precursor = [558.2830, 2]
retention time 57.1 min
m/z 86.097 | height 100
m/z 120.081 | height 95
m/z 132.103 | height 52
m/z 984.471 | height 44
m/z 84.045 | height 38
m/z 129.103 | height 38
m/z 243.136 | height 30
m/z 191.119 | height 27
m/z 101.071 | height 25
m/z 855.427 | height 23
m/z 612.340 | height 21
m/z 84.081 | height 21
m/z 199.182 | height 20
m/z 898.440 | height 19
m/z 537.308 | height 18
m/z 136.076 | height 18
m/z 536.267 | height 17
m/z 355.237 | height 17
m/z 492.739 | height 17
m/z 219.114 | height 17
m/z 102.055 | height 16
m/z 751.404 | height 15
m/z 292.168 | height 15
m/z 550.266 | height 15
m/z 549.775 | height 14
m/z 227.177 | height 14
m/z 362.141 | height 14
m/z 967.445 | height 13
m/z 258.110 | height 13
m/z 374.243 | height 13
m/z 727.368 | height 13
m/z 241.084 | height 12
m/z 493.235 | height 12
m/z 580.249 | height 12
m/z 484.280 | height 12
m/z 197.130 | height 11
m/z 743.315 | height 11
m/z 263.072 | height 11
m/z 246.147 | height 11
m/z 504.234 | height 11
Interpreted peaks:
- y1+ +L, 132.103
- y4+ +DQE, 504.234
- b2+ +LL, 227.177
- b3+ +Q, 355.237
- b4+ +E, 484.280
- b5+ +Q, 612.340
- b6+ +D, 727.368
- b7+ +Q, 855.427
- b8+ +E, 984.471
- y2-H2O+, 243.136
- b8-NH3+, 967.445
- a2+, 199.182
- precursor-NH3++, 549.775
- int. QE, 258.110
- imm E-H2O, 84.045
- imm L/I, 86.097
- imm Q, 101.071
- imm E, 102.055
Assignment: LLQEQDQEL
Estimated probability: 99%
Also possible: none close
Mods: none | Elemental formula: C47H78N12O19 | Calculated mass: 1114.5506 Da | Explained intensity: 52% | Cleavages seen: 7 of 8 | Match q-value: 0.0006

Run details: Source species: Homo sapiens. Recorded for this sample: run type: fraction series; strain: SK-N-MC expressing HLA-A*02:01; material: cells; health: Ewing sarcoma; treatment: interferon gamma; dose: 100 IU/mL; time: 24 h; extract: HLA class I peptides (bb7.2 immunoprecipitation); fraction: 4. The spectra come from peptides that were not subjected to protease digestion. Mass spectrometer: Orbitrap Fusion. Fragmentation method: HCD.